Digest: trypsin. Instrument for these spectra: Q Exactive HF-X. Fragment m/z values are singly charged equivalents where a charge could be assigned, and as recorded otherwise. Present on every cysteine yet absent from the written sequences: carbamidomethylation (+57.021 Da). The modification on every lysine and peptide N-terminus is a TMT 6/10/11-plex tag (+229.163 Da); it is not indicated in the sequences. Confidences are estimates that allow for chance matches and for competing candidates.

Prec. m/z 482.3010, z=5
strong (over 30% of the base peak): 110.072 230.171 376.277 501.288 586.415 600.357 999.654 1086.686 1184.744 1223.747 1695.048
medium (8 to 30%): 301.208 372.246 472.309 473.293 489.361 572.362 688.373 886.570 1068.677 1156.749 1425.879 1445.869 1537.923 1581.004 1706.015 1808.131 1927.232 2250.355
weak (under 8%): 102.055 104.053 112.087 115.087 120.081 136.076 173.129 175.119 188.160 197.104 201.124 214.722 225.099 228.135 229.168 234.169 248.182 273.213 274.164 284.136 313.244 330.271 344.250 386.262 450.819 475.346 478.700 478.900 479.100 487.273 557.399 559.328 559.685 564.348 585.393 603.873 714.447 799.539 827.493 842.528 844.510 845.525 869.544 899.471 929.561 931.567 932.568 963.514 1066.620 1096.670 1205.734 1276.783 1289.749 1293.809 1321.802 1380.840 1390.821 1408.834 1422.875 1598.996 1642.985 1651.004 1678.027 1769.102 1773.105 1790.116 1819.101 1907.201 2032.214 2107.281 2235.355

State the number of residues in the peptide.
A total of 16 residues.

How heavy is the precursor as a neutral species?
A neutral mass of 2406.469 Da follows from (m/z − 1.00728) × 5.

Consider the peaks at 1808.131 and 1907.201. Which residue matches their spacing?
Observed 99.070, residue mass 99.068, matched to valine (V).

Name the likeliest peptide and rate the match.
AAEVLNKHSLSGRPLK
Probability: 99%
Other contenders: -

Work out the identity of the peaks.
  102.055 E immonium
  110.072 H immonium
  112.087 R-NH3 immonium
  173.129 int(SL-CO)
  197.104 int(HS-CO)
  201.124 int(SL)
  225.099 int(HS)
  228.135 int(LN)
  230.171 tag ion
  273.213 a1
  301.208 b1
  344.250 a2
  372.246 b2
  376.277 y1
  472.309 int(NK)
  473.293 a3
  478.700 precursor-H2O^5
  478.900 precursor-NH3^5
  479.100 precursor-NH3^5+i
  489.361 y2
  501.288 b3
  572.362 a4
  585.393 int(LNK)
  586.415 y3
  600.357 b4
  799.539 y5
  827.493 b6
  869.544 y6-NH3
  886.570 y6
  999.654 y7
  1068.677 y8-H2O
  1086.686 y8
  1156.749 a7
  1184.744 b7
  1205.734 y9-H2O
  1223.747 y9
  1293.809 a8
  1321.802 b8
  1380.840 a9
  1390.821 b9-H2O
  1408.834 b9
  1581.004 y10
  1678.027 y11-NH3
  1695.048 y11
  1790.116 y12-H2O
  1808.131 y12
  1907.201 y13
  2032.214 b15
  2107.281 y15

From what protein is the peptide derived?
Heterogeneous nuclear ribonucleoprotein M (HNRNPM, P52272), residues 128 to 143.

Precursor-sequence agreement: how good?
Referenced to the computed m/z of 482.3009, the error is +0.3 ppm.

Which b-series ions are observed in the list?
b1, b2, b3, b4, b6, b7, b8, b9 and b15.

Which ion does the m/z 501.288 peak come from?
m/z 501.288 represents b3, namely the first 3 residues (AAE), charge 1+.